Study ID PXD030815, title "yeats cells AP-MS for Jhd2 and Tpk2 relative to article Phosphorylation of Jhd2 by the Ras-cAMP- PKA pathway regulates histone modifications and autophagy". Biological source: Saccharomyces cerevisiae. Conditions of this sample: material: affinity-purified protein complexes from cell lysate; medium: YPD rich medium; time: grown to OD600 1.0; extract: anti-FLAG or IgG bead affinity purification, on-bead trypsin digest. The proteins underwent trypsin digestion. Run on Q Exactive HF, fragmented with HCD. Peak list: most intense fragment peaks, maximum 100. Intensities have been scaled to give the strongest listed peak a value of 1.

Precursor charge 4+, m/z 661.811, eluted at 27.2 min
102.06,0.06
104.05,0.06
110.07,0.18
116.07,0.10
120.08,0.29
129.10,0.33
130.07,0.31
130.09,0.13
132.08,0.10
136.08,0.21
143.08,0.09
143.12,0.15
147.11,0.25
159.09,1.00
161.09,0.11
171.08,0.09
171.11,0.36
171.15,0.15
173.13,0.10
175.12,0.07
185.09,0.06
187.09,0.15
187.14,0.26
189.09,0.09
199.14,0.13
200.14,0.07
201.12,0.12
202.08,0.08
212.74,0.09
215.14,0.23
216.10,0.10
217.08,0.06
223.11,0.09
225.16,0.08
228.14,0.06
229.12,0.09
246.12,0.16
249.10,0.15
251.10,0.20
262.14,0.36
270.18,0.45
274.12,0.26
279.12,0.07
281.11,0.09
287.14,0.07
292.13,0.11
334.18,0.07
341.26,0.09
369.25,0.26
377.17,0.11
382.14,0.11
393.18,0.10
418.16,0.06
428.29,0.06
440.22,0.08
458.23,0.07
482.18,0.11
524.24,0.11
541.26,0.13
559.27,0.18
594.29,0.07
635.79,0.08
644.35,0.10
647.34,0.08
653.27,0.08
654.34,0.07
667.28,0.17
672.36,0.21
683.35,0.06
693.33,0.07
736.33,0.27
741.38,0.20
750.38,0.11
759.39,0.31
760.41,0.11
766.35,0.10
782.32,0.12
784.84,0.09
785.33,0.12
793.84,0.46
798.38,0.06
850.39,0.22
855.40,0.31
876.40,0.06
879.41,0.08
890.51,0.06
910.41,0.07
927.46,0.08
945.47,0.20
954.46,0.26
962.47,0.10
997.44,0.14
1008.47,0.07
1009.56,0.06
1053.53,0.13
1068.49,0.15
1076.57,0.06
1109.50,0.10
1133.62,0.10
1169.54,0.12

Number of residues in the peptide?
It has 23 residues.

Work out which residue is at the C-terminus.
Residue: lysine (K).

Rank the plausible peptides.
KAEETISWLDSNTTASKEEFDDK, 99%

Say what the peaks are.
147.11 (y(1)), 262.14 (y(2)), 377.17 (y(3)), 189.09 (y(3)++), 524.24 (y(4)), 653.27 (y(5)), 782.32 (y(6)), 910.41 (y(7)), 997.44 (y(8)), 1068.49 (y(9)), 1169.54 (y(10)), 635.79 (y(11)++), 736.33 (y(13)++), 793.84 (y(14)++), 850.39 (y(15)++), 200.14 (b(2)), 458.23 (b(4)), 559.27 (b(5)), 672.36 (b(6)), 759.39 (b(7)), 945.47 (b(8)), 129.10 (y(1)-H2O), 130.09 (y(1)-NH3), 784.84 (y(14)-H2O++), 785.33 (y(14)-NH3++), 440.22 (b(4)-H2O), 541.26 (b(5)-H2O), 654.34 (b(6)-H2O), 741.38 (b(7)-H2O), 927.46 (b(8)-H2O), 418.16 (int DSNT), 102.06 (imm E), 120.08 (imm F), 159.09 (imm W)

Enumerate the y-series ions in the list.
y1, y2, y3, y4, y5, y6, y7, y8, y9, y10, y11, y13, y14 and y15.

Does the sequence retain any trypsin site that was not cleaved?
2, C-terminal to K1 and K17.

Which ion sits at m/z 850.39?
The annotation at m/z 850.39 is y(15)++, which stands for the last 15 residues (LDSNTTASKEEFDDK), charge 2+.

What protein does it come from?
Heat shock protein SSA1 (SSA1, P10591), residues 568 to 590.